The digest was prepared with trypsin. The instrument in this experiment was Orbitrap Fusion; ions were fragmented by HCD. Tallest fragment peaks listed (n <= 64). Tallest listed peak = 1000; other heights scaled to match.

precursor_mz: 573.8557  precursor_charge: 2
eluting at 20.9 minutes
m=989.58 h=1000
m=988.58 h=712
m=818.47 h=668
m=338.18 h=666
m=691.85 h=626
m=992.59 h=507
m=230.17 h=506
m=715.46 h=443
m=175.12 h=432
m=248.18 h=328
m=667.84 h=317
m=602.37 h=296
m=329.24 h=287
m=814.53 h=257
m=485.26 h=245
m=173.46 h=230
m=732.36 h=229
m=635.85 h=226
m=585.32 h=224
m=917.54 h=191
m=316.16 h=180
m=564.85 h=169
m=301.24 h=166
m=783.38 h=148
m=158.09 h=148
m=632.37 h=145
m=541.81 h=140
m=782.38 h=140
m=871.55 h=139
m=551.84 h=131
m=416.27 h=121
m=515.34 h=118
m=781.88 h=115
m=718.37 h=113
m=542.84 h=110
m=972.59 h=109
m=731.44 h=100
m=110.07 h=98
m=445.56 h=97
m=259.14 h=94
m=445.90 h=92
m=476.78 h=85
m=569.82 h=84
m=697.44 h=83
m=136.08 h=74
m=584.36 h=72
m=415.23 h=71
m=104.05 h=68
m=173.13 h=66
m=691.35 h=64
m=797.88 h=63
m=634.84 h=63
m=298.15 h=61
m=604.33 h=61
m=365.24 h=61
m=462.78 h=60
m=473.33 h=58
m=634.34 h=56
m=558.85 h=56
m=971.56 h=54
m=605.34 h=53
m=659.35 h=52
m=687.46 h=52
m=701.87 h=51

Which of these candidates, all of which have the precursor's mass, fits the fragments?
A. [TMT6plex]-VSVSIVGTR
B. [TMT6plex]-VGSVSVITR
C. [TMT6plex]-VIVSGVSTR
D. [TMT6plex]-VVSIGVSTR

A, which is [TMT6plex]-VSVSIVGTR. Compare the matched b and y ions: 12 for A, 5 for B, 5 for C and 7 for D.

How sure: 0.99
Fragment matches: y1-NH3 (158.09), y1 (175.12), intact tag (230.17), y2-NH3 (259.14), a1 (301.24), y3-NH3 (316.16), b1 (329.24), y4-NH3 (415.23), b2 (416.27), b3 (515.34), p-H2O^2 (564.85), b4-H2O (584.36), b4 (602.37), y6 (632.37), a5 (687.46), b5-H2O (697.44), b5 (715.46), y7 (731.44), b6 (814.53), y8 (818.47), b7 (871.55), b8 (972.59)